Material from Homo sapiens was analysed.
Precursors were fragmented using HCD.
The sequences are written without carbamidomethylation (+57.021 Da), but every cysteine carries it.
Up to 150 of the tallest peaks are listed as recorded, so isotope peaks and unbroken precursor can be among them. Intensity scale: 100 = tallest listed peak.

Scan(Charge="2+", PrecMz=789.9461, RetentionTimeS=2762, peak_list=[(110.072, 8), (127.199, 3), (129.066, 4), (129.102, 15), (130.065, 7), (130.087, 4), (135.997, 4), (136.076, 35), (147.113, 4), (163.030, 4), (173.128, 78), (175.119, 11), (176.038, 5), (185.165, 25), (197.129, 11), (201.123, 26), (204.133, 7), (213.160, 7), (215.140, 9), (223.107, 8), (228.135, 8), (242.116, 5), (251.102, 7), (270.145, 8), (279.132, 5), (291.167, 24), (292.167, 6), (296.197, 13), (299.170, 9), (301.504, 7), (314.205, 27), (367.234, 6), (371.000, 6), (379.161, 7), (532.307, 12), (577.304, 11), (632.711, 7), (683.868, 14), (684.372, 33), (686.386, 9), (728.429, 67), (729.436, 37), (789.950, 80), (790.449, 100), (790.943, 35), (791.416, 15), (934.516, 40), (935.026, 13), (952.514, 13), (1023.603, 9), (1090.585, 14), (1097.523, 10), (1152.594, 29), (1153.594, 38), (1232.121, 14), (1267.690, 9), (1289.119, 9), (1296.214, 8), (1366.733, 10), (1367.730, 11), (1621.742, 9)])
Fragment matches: y1 +K 147.113; y2 +G 204.133; y3 +S 291.167; y5 +LQ 532.307; y7 +PV 728.429; y9 +SH 952.514; y11 +AE 1152.594; y13 +TL 1366.733; y13^2 683.868; b2 +VI 213.160; b3 +T 314.205; y1-H2O 129.102; y1-NH3 130.087; y9-H2O 934.516; b3-H2O 296.197; a2 185.165; immonium H 110.072; y3+i 292.167; y7+i 729.436; y11+i 1153.594; y13+i 1367.730
Likeliest peptide: VITLAESHPVLQSGK (99%)
Share of listed intensity explained: 38%